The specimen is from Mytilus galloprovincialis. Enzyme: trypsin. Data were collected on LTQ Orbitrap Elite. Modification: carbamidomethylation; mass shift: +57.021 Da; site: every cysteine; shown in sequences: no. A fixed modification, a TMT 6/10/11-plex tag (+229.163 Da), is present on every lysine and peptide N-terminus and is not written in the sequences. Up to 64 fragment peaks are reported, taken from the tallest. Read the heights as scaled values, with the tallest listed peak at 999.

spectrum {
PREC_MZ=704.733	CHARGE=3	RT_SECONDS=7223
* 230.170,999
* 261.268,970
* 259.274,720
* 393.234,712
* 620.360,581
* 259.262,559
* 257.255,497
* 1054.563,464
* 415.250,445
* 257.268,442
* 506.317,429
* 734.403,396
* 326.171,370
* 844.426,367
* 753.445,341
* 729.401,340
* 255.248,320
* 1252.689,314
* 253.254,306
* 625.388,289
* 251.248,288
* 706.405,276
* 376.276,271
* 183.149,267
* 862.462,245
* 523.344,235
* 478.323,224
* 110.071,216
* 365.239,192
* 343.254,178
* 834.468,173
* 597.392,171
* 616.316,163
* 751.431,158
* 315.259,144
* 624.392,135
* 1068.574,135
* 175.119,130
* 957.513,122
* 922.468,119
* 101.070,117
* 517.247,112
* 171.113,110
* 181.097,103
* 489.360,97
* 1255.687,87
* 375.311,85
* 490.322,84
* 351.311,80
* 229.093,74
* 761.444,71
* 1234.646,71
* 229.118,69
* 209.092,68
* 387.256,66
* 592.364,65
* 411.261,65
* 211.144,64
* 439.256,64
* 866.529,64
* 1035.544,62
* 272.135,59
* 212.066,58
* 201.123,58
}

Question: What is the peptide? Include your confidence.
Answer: GQPIQIVEAGEHTFK
Est. probability: 0.99

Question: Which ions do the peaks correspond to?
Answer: 101.070 immonium Q, 110.071 immonium H, 230.170 intact tag, 376.276 y1, 387.256 a2, 415.250 b2, 506.317 y2-NH3, 523.344 y2, 597.392 a4, 624.392 y3, 625.388 b4, 753.445 b5, 761.444 y4, 866.529 b6
Another precursor seems to contribute: YINNQPTPIDIVNNNR, 3+, precursor 705.38. Ions: 175.119 y1, 517.247 y4, 616.316 y5, 620.360 b3, 729.401 y6, 734.403 b4, 844.426 y7, 862.462 b5, 957.513 y8, 1054.563 y9